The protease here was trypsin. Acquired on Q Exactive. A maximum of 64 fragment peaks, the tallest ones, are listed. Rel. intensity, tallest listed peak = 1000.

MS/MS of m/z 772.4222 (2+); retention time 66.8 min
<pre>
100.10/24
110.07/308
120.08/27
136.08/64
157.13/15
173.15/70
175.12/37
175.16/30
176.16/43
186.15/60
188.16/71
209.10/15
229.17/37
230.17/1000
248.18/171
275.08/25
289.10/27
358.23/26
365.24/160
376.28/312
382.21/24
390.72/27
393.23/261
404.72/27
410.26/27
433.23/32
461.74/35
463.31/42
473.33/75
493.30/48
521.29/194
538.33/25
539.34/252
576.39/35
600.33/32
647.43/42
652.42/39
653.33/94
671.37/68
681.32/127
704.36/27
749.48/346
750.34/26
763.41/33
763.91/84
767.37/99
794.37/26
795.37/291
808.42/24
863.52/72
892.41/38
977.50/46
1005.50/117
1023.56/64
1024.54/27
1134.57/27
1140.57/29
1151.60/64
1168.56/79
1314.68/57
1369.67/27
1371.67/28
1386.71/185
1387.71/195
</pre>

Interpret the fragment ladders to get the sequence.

The precursor ion at m/z 772.4222 carries charge 2+, so its neutral mass is 1542.830 Da.

The y ladder begins at 19.018 (water plus a proton) and is read from the C-terminus:
y1 376.28: +357.26 = K(+229.16)
y2 539.34: +163.06 = Y
y3 652.42: +113.08 = L/I
y4 749.48: +97.06 = P
y5 863.52: +114.04 = N
y6 1023.56: +160.04 = C(+57.02)
y7 1151.60: +128.04 = Q
The gap from the last y ion to the whole peptide (MH+) is 392.24, which corresponds to Y with the terminal +229.16

b series read N-terminus first; origin at a proton (1.007):
b1 393.23: +392.22 = Y with the terminal +229.16
b2 521.29: +128.06 = Q
b3 681.32: +160.03 = C(+57.02)
b4 795.37: +114.05 = N
b5 892.41: +97.04 = P
b6 1005.50: +113.09 = L/I
b7 1168.56: +163.06 = Y
From: last b ion; to: whole peptide (MH+ - H2O); difference: 357.27 = K(+229.16)

Matched to [TMT6plex]-YQC[Carbamidomethyl]NPLYK[TMT6plex], 1542.827 Da calc. The ladders do not distinguish L from I.

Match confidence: secure
Fragment ions:
136.08 imm. Y
230.17 cleaved tag
275.08 int(C[Carbamidomethyl]N)
289.10 int(QC[Carbamidomethyl])
365.24 a1
376.28 y1
393.23 b1
493.30 a2
521.29 b2
539.34 y2
652.42 y3
653.33 a3
681.32 b3
749.48 y4
763.41 precursor-18^2
763.91 precursor-17^2
767.37 a4
795.37 b4
863.52 y5
892.41 b5
977.50 a6
1005.50 b6
1023.56 y6
1134.57 y7-17
1140.57 a7
1151.60 y7
1168.56 b7